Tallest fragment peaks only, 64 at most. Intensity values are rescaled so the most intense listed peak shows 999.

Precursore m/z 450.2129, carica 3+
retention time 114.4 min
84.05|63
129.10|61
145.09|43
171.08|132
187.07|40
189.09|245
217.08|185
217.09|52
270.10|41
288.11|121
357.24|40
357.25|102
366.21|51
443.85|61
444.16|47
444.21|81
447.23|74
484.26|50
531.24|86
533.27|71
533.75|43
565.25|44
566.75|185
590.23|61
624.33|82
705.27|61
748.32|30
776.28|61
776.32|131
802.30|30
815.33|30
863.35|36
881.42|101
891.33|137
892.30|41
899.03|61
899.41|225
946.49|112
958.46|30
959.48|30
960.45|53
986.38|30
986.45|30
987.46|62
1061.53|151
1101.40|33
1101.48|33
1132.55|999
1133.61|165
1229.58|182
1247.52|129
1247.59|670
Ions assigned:
357.25  y3
946.49  y8
1061.53  y9
531.24  y9++
1132.55  y10
1247.59  y11
217.08  b2
288.11  b3
863.35  b8
129.10  y1-H2O
1229.58  y11-H2O
270.10  b3-H2O
189.09  a2
444.21  precursor-H2O+++
187.07  int(DA)
84.05  imm(E-H2O)
Sequences that fit:
1) TDADC[+57.0215]SRGEPIK 98%
PTMs: carbamidomethylation on C5
Precursor mass error: +5.9 ppm
Share of listed intensity explained: 56%
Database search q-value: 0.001
Measured neutral mass: 1347.617 Da

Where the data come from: Sample origin: Xenopus laevis. Proteome analysis of blastocoel fluid from Xenopus laevis embryos to identify secreted proteins, using sensitive nanoLC-MS/MS with miniaturized spray columns. Digestion of the proteins employed trypsin.